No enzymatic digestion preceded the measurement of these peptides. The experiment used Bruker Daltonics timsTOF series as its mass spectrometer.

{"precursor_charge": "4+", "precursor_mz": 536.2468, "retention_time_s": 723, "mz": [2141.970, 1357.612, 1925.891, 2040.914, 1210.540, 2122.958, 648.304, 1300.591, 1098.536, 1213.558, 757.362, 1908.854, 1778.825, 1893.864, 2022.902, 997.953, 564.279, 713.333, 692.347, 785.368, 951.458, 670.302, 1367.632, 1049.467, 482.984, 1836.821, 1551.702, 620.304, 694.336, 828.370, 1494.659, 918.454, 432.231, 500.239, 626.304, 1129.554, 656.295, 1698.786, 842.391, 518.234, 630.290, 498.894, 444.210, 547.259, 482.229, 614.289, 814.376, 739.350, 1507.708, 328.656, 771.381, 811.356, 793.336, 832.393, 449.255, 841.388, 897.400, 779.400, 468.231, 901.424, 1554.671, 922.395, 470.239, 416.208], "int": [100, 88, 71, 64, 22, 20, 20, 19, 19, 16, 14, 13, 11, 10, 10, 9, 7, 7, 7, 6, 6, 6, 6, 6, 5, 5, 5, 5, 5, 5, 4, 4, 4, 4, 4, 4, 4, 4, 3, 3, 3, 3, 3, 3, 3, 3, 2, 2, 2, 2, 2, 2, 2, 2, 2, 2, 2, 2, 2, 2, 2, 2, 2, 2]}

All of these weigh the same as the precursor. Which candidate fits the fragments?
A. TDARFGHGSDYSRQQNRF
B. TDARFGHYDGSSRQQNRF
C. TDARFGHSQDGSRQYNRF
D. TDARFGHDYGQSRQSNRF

Choice A (TDARFGHGSDYSRQQNRF).

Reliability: almost certain
Peak labels: 416.21 = y6-17(2+); 432.23 = internal ARFG; 444.21 = b4; 468.23 = y7(2+); 482.23 = y16(4+); 498.89 = y12(3+); 547.26 = y4-17; 564.28 = y4; 620.30 = a6; 630.29 = b6-18; 648.30 = b6; 670.30 = y11-18(2+); 692.35 = y5; 739.35 = y12-17(2+); 757.36 = a7; 785.37 = b7; 841.39 = y14-17(2+); 842.39 = b8; 918.45 = y7-17; 1098.54 = y8; 1213.56 = y9; 1300.59 = y10; 1357.61 = y11; 1494.66 = y12; 1551.70 = y13; 1698.79 = y14; 1836.82 = y15-18; 1908.85 = y16-17; 1925.89 = y16; 2022.90 = y17-18; 2040.91 = y17; 2141.97 = precursor